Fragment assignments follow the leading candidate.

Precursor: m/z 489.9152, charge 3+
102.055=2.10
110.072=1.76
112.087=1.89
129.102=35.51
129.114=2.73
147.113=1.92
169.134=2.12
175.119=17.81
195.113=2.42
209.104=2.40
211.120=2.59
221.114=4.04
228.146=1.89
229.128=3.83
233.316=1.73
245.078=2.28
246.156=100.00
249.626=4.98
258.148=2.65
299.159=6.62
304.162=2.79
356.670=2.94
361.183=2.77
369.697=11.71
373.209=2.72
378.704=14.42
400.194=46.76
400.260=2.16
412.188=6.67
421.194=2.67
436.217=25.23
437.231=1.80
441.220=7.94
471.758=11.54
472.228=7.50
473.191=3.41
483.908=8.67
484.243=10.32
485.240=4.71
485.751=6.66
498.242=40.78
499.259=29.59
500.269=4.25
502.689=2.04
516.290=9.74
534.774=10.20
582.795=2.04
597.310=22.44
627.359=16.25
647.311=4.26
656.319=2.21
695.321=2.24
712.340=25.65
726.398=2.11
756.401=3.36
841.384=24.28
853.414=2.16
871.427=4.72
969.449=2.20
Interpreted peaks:
175.119: y1+
304.162: y2+
441.220: y3+
221.114: y3++
498.242: y4+
249.626: y4++
597.310: y5+
299.159: y5++
712.340: y6+
356.670: y6++
841.384: y7+
421.194: y7++
485.240: y8++
534.774: y9++
228.146: b2+
400.194: b4+
499.259: b5+
627.359: b6+
756.401: b7+
378.704: b7++
871.427: b8+
436.217: b8++
485.751: b9++
582.795: b11++
647.311: b12++
412.188: y7-H2O++
211.120: b2-NH3+
369.697: b7-H2O++
853.414: b8-H2O+
483.908: parent-H2O+++
484.243: parent-NH3+++
245.078: internal ED
102.055: imm(E)
110.072: imm(H)
112.087: imm(R-NH3)
129.114: imm(R)
Interpretation: ARGDVKEDVGHER
How sure: 0.99
Alternatives: none
Modifications: none; Formula: C59H98N22O22; Intensity explained: 65%; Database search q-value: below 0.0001; Protein: Phosphomethylpyrimidine synthase (thiC, B2UN46); Location: 82-94; Neutral mass: 1466.724 Da; Residues the ladder does not order: A1-R2, G3-D4

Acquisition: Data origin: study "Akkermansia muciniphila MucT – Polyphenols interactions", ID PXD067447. The biological material was derived from Akkermansia muciniphila ATCC BAA-835. Sample details: strain: MucT (ATCC BAA-835); material: cells; medium: basal medium; treatment: vehicle control; time: 21 h. The protein sample was treated with trypsin for digestion. For these measurements the instrument was Orbitrap Exploris 480 and fragmentation was done by HCD.